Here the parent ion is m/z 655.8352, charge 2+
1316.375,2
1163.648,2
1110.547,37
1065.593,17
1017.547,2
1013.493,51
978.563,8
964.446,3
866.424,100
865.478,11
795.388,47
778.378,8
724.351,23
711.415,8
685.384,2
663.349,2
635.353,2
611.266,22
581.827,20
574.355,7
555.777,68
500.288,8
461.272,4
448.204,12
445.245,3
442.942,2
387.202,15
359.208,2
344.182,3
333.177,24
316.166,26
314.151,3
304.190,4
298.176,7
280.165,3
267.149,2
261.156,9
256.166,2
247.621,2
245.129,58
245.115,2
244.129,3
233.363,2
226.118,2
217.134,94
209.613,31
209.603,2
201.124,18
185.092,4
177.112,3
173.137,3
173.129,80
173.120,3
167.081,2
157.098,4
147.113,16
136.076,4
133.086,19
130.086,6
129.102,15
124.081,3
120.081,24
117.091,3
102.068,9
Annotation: {"y1 +K": 147.11, "y3 +GE": 333.18, "y4 +D": 448.20, "y5 +Y": 611.27, "y6 +L": 724.35, "y7 +A": 795.39, "y8 +A": 866.42, "y9 +F": 1013.49, "y10 +P": 1110.55, "y10++": 555.78, "b2 +SL": 201.12, "b3 +P": 298.18, "b4 +F": 445.25, "y1-H2O": 129.10, "y1-NH3": 130.09, "b3-H2O": 280.17, "a2": 173.13, "internal-AAL": 256.17, "internal-PFA": 316.17, "internal-PFAA": 387.20, "internal-PFAAL": 500.29, "internal-PFAALY": 663.35, "imm(F)": 120.08, "imm(Y)": 136.08}
Proposed peptide: SLPFAALYDGEK
Match probability: 99%
Other candidates: n/a
Chemical formula: C61H91N13O19; Precursor error: +0.3 ppm; Matched intensity: 62%; Bonds covered: 9 of 11; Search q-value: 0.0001; Source protein: Slr0380 protein (slr0380, Q55594); Species: Synechocystis sp.
Likely also present: FPSLYQLSLNK (2+), giving b2 245.13, y2 261.16, y4 461.27, y5 574.36, y7 865.48, y8 978.56, y9 1065.59

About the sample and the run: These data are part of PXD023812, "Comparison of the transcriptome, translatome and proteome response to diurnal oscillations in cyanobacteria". The biological source of the sample is Synechocystis sp. PCC 6803 substr. GT-I. Digestion: trypsin. Instrument = Q Exactive HF; fragmentation = HCD.